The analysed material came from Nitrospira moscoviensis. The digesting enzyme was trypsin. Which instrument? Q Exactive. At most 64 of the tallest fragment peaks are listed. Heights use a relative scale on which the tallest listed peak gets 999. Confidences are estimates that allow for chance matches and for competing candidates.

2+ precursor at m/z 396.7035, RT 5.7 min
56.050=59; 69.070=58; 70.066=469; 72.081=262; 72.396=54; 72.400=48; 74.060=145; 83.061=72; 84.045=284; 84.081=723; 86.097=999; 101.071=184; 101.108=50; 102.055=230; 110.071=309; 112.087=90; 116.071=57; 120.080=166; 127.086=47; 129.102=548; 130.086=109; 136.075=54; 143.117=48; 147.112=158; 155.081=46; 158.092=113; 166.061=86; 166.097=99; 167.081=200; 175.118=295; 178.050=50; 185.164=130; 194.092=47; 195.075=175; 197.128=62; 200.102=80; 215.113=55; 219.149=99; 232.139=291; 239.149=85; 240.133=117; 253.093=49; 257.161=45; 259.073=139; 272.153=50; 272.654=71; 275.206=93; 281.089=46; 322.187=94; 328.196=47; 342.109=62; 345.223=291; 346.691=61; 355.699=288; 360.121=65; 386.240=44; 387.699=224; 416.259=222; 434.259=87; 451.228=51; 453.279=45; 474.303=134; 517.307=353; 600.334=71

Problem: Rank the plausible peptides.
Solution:
  QM[Oxidation]TALGR | almost certain, 99%

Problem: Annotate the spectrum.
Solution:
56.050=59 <unassigned>; 69.070=58 <unassigned>; 70.066=469 <unassigned>; 72.081=262 <unassigned>; 72.396=54 <unassigned>; 72.400=48 <unassigned>; 74.060=145 <imm T>; 83.061=72 <unassigned>; 84.045=284 <imm Q-NH3>; 84.081=723 <unassigned>; 86.097=999 <imm L/I>; 101.071=184 <a1>; 101.108=50 <unassigned>; 102.055=230 <unassigned>; 110.071=309 <unassigned>; 112.087=90 <imm R-NH3>; 116.071=57 <unassigned>; 120.080=166 <unassigned>; 127.086=47 <unassigned>; 129.102=548 <unassigned>; 130.086=109 <unassigned>; 136.075=54 <unassigned>; 143.117=48 <unassigned>; 147.112=158 <unassigned>; 155.081=46 <unassigned>; 158.092=113 <y1-NH3>; 166.061=86 <unassigned>; 166.097=99 <unassigned>; 167.081=200 <unassigned>; 175.118=295 <y1>; 178.050=50 <unassigned>; 185.164=130 <unassigned>; 194.092=47 <unassigned>; 195.075=175 <unassigned>; 197.128=62 <unassigned>; 200.102=80 <unassigned>; 215.113=55 <y2-NH3>; 219.149=99 <unassigned>; 232.139=291 <y2>; 239.149=85 <unassigned>; 240.133=117 <unassigned>; 253.093=49 <unassigned>; 257.161=45 <unassigned>; 259.073=139 <b2-NH3>; 272.153=50 <unassigned>; 272.654=71 <unassigned>; 275.206=93 <unassigned>; 281.089=46 <unassigned>; 322.187=94 <unassigned>; 328.196=47 <y3-NH3>; 342.109=62 <unassigned>; 345.223=291 <y3>; 346.691=61 <unassigned>; 355.699=288 <unassigned>; 360.121=65 <b3-NH3>; 386.240=44 <unassigned>; 387.699=224 <p-H2O^2>; 416.259=222 <y4>; 434.259=87 <unassigned>; 451.228=51 <unassigned>; 453.279=45 <unassigned>; 474.303=134 <unassigned>; 517.307=353 <y5>; 600.334=71 <unassigned>

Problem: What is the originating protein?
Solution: Cobalt-precorrin-8X methylmutase (cbiC, A0A0K2GAX8), residues 6 to 12.

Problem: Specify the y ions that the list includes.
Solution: y1, y2, y3, y4 and y5.